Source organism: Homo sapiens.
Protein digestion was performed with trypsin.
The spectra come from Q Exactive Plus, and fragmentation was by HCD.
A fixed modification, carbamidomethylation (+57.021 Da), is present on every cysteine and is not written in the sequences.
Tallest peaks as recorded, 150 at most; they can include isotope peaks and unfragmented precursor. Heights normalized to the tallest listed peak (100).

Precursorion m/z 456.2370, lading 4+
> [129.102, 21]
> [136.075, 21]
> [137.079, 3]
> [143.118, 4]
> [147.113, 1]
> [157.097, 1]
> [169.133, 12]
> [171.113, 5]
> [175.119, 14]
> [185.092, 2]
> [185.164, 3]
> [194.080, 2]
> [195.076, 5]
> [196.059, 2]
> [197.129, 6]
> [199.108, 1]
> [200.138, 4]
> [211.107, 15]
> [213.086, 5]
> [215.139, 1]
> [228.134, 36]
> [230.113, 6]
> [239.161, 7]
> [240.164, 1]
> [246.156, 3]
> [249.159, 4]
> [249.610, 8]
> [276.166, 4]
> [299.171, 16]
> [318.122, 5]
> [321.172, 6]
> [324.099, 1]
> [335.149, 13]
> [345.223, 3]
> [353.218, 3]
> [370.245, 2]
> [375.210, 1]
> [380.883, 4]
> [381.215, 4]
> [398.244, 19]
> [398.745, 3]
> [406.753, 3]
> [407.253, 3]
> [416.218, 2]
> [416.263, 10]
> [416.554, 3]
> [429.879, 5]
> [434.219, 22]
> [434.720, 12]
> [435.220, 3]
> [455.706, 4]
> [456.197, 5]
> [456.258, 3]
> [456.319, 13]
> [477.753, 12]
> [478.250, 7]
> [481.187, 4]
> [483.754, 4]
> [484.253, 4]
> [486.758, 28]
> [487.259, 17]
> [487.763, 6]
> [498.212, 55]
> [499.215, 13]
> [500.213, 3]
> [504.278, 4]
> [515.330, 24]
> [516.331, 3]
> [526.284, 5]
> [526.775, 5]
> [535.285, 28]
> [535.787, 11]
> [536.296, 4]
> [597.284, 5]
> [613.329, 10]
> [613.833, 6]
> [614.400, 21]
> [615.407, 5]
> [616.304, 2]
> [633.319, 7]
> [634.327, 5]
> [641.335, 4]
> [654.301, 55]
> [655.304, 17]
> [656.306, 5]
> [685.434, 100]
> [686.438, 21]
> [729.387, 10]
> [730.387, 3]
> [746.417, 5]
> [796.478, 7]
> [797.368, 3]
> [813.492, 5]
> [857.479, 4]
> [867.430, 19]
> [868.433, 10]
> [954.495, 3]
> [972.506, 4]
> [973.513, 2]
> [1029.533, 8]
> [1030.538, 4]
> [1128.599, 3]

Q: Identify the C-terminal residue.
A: R = arginine.

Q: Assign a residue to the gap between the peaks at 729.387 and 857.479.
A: Difference 128.092, in line with lysine (K) (residue mass 128.095).

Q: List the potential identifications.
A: KGSQTNLKDPVGVYCR
Reliability: almost certain, 99%

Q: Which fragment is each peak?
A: [(136.075, "immonium Y"), (137.079, "immonium Y isotope"), (175.119, "y1+"), (249.610, "y3++"), (318.122, "y2-NH3+"), (335.149, "y2+"), (353.218, "int(PVGV)"), (477.753, "b9-H2O++"), (478.250, "b9-H2O++ isotope"), (481.187, "y3-NH3+"), (486.758, "b9++"), (487.259, "b9++ isotope"), (487.763, "b9++ 2nd isotope"), (498.212, "y3+"), (499.215, "y3+ isotope"), (526.284, "b10-H2O++"), (526.775, "b10-NH3++"), (535.285, "b10++"), (535.787, "b10++ isotope"), (597.284, "y4+"), (613.329, "b12++"), (613.833, "b12++ isotope"), (616.304, "b6+"), (654.301, "y5+"), (655.304, "y5+ isotope"), (656.306, "y5+ 2nd isotope"), (729.387, "b7+"), (730.387, "b7+ isotope"), (857.479, "b8+"), (954.495, "b9-H2O+"), (972.506, "b9+"), (973.513, "b9+ isotope")]
Probable second peptide in the scan: VQAVVAVAR (2+), giving b2+ 228.134, y2+ 246.156, b3+ 299.171, y3+ 345.223, y4+ 416.263, y5+ 515.330, y6+ 614.400, y7+ 685.434, y8+ 813.492